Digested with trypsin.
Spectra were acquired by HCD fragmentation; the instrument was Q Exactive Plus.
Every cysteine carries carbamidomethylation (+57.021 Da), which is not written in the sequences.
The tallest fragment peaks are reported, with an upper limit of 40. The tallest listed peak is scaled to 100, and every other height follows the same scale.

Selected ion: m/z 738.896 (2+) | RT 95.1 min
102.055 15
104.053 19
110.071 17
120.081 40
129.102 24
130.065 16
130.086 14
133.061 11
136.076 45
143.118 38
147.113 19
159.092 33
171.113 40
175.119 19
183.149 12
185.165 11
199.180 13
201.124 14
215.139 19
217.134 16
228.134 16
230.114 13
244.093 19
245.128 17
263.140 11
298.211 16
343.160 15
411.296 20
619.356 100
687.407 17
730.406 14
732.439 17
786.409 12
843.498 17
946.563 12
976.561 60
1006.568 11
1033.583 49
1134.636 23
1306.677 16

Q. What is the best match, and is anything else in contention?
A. {"VAGDTGPFLPLFSR": 0.99}

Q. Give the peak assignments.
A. 120.081 immonium F, 143.118 a2, 171.113 b2, 175.119 y1, 217.134 internal PF-CO, 228.134 b3, 244.093 internal AGD, 245.128 internal PF, 343.160 b4, 619.356 y5, 732.439 y6, 976.561 y8, 1033.583 y9, 1134.636 y10, 1306.677 y12

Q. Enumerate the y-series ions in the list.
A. y1, y5, y6, y8, y9, y10 and y12.

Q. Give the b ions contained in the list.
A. b2, b3 and b4.

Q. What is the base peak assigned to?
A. The peak at m/z 619.356 is assigned to y5, which represents the last 5 residues (PLFSR), charge 1+.